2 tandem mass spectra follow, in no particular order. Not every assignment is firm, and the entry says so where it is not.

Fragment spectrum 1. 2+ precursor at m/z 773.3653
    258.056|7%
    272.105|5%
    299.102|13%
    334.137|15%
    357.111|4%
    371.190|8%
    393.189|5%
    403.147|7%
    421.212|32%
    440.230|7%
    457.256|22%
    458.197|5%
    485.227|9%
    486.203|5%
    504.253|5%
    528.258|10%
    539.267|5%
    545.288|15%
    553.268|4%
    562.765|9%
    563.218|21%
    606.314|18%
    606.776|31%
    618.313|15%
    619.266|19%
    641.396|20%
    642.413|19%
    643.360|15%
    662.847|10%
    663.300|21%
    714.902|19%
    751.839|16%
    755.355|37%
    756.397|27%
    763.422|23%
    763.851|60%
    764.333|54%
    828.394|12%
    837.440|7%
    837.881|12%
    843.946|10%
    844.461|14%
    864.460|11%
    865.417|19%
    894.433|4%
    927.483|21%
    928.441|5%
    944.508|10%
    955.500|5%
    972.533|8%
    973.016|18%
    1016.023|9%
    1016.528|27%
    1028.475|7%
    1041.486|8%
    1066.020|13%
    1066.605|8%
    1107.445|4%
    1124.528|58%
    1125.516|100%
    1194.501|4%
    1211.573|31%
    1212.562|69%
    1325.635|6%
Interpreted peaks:
  504.253 y4
  619.266 y5
  865.417 y7
  1028.475 y8
  1125.516 y9
  1212.562 y10
  606.776 y10++
  1325.635 y11
  663.300 y11++
  421.212 b4
  828.394 b7
  927.483 b8
  1194.501 y10-H2O
  764.333 prec-H2O++
Rank 1: GYISPYFVN(deam)NQDK (0.55); else GYISPYFVNNQ(deam)DK (0.25); else GYISPYFVNN(deam)QDK (0.15)
The site of the modification is ambiguous.
Neutral mass: 1544.716 Da

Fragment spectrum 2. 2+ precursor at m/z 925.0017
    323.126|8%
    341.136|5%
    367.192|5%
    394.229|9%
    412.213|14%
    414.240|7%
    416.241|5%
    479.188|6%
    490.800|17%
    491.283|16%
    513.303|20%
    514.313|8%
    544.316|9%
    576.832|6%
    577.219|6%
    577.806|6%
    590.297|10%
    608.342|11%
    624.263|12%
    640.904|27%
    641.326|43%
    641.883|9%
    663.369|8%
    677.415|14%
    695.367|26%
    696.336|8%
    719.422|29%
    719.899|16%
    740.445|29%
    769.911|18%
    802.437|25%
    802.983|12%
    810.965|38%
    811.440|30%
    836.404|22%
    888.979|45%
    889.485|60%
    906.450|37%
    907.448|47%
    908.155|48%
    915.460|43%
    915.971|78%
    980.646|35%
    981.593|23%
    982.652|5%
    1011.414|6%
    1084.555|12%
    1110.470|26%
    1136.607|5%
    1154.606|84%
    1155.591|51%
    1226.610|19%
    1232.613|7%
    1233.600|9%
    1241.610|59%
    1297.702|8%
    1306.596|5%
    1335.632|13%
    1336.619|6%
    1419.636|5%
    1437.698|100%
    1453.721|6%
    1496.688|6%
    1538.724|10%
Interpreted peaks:
  544.316 y4
  1154.606 y11
  577.806 y11++
  1241.610 y12
  719.422 y14++
  769.911 y15++
  889.485 y18++
  412.213 b5
  608.342 b7
  695.367 b8
  906.450 b11
  1136.607 y11-H2O
  915.971 prec-H2O++
  1155.591 y11 M+1
Rank 1: APAATPVSPGGGTQLQQLR (0.85); else something else (0.15)
Mods: none
Neutral mass: 1847.989 Da
Order taken from the database: P2-A4, P6-V7, P9-G11, G12-L15, Q16-R19

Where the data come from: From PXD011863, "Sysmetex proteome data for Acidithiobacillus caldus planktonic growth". Taxonomy: Acidithiobacillus caldus. Part of a biomining project studying planktonic and mineral-attached (biofilm) cells of acidophilic bacteria during chalcopyrite bioleaching, alone or in combinations and inoculation orders. This dataset holds proteomes of planktonic Acidithiobacillus caldus cells. Protein cleavage by trypsin. Mass spectrometer: LTQ Orbitrap Elite. Note that fragments of known charge are reported as if singly charged.